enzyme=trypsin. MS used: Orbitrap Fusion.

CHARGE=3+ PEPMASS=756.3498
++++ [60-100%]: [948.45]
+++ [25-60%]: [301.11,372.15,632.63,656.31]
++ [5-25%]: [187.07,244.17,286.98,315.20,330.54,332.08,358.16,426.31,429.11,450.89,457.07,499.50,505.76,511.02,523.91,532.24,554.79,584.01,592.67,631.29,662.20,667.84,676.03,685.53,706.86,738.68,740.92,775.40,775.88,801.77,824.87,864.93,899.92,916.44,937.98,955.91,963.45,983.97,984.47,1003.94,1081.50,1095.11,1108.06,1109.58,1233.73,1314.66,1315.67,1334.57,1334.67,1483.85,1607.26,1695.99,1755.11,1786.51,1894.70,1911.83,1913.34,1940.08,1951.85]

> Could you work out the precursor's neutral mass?
The m/z less the proton mass (1.00728), all multiplied by 3, is 2266.028 Da.

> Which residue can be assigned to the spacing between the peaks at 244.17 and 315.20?
The observed gap, 71.03, agrees with the residue mass of alanine (A), 71.04.

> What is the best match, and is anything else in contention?
DANAPTM[+15.9949]ESPEPVHPSFEAPK [99%]

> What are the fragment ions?
244.17 = y2 | 315.20 = y3 | 775.40 = y7 | 554.79 = y10 2+ | 1334.67 = y12 | 667.84 = y12 2+ | 775.88 = y14 2+ | 899.92 = y16 2+ | 948.45 = y17 2+ | 983.97 = y18 2+ | 656.31 = y18 3+ | 187.07 = b2 | 301.11 = b3 | 372.15 = b4 | 916.44 = y17-CH4SO 2+ | 532.24 = internal PSFEA | 984.47 = y18 2+ iso1